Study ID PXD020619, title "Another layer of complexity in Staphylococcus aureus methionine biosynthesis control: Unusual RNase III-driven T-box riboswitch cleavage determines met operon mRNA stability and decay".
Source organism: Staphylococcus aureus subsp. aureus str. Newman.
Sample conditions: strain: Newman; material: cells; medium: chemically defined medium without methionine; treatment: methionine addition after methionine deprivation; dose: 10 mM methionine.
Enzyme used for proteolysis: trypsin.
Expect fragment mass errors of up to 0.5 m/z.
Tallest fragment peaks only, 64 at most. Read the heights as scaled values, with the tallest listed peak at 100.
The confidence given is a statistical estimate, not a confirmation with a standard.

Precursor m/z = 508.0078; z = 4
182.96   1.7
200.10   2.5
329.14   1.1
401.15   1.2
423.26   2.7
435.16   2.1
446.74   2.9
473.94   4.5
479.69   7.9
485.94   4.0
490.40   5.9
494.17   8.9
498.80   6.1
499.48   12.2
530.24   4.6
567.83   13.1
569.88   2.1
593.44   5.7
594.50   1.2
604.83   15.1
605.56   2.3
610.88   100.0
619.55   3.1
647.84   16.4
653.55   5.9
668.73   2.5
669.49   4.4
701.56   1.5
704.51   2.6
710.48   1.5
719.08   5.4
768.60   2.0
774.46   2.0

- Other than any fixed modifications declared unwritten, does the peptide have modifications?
  No, none to report.

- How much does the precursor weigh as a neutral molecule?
  It is 2028.002 Da, since (m/z − 1.00728) × 4 gives that value.

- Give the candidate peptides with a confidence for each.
  1) AQEIEQETRHDVVAFTR (99%)

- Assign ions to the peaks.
  423.26 = y3+, 494.17 = y4+, 593.44 = y5+, 567.83 = y14+++, 610.88 = y15+++, 200.10 = b2+, 329.14 = b3+, 669.49 = b11++, 719.08 = b12++, 604.83 = y15-H2O+++, 594.50 = y5+ 13C

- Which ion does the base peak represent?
  The ion y15+++ accounts for m/z 610.88: the last 15 residues (EIEQETRHDVVAFTR), charge 3+.

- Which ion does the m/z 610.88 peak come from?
  What appears at m/z 610.88 is y15+++, namely the last 15 residues (EIEQETRHDVVAFTR), charge 3+.

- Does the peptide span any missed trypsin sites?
  1 skipped, after R9.